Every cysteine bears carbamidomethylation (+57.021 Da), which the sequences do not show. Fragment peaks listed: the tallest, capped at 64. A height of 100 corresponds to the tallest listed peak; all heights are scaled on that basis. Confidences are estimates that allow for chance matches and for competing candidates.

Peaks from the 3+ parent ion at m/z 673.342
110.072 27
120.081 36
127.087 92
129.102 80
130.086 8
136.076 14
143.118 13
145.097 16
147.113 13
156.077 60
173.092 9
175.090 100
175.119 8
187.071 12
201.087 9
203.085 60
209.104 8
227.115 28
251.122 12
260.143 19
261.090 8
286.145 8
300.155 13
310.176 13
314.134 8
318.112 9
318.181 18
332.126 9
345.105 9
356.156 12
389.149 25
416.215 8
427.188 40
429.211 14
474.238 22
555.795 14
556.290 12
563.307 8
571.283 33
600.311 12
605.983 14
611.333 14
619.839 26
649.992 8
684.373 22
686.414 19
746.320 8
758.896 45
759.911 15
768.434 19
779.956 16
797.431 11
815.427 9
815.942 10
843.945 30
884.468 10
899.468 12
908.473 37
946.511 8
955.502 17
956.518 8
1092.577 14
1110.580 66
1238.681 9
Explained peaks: 156.08 y1 | 227.12 y2 | 356.16 y3 | 427.19 y4 | 1110.58 y10 | 555.80 y10^2 | 1238.68 y11 | 619.84 y11^2 | 758.90 y13^2 | 815.43 y14^2 | 843.95 y15^2 | 908.47 y16^2 | 605.98 y16^3 | 203.09 b2 | 332.13 b3 | 389.15 b4 | 209.10 y2-18 | 1092.58 y10-18 | 611.33 y11-17^2 | 899.47 y16-18^2 | 175.09 a2 | 173.09 internal P[+15.9949]S-28 | 187.07 internal EG | 201.09 internal P[+15.9949]S | 260.14 internal MK | 261.09 internal ME | 300.16 internal EGI | 318.11 internal MEG | 318.18 internal GIF | 110.07 H immonium | 120.08 F immonium
Best hit: AMEGIFMKP[+15.9949]SELLKAEAH
How sure: 0.95
Modifications: oxidation on P9; Calculated monoisotopic mass: 2017.0013 Da; Species: Homo sapiens

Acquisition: The biological source of the sample is Homo sapiens. Precursors were fragmented using HCD.